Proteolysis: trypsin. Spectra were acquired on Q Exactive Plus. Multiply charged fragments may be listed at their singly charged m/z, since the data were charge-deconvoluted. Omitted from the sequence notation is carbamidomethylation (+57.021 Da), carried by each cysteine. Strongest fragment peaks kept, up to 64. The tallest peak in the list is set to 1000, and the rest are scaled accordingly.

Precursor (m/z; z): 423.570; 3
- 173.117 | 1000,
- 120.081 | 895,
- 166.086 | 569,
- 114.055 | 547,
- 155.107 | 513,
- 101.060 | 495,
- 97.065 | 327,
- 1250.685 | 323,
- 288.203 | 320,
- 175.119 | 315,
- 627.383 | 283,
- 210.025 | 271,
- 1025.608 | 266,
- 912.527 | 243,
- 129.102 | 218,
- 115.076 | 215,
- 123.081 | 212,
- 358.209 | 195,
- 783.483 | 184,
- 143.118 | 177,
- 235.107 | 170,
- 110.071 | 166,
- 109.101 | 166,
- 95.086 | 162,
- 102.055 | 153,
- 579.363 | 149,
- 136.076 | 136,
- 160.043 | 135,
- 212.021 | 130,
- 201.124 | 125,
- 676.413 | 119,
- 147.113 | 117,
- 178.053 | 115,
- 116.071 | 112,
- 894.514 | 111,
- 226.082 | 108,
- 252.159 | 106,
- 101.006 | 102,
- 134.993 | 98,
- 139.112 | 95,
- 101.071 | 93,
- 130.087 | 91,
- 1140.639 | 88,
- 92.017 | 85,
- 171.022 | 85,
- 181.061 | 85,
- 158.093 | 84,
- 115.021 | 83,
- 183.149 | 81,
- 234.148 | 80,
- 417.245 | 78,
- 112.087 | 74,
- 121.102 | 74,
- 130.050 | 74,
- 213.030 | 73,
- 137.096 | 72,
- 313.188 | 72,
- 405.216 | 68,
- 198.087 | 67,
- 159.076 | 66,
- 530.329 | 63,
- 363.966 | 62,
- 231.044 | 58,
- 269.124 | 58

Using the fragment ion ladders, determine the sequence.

In neutral form, the 3+ precursor at m/z 423.570 has a mass of 1267.688 Da.

y ions read from the C-terminal end; the starting point is water plus a proton (19.018):
y1 175.119: +156.101 = R
y2 288.203: +113.084 = L/I
y3 417.245: +129.042 = E
y4 530.329: +113.084 = L/I
y5 627.383: +97.054 = P
y6 783.483: +156.100 = R
y7 912.527: +129.044 = E
y8 1025.608: +113.081 = L/I
y9 1140.639: +115.031 = D
How far from the last y ion to MH+? 128.06 = Q

The match is the peptide QDLERPLELR. Its calculated mass is 1267.688 Da. Caveat: nothing in these steps tells L from I.

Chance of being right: 0.99
Ion assignments: [(101.071, "a1"), (102.055, "E immonium"), (112.087, "R-NH3 immonium"), (158.093, "y1-NH3"), (175.119, "y1"), (226.082, "b2-H2O"), (288.203, "y2"), (417.245, "y3"), (530.329, "y4"), (627.383, "y5"), (783.483, "y6"), (894.514, "y7-H2O"), (912.527, "y7"), (1025.608, "y8"), (1140.639, "y9")]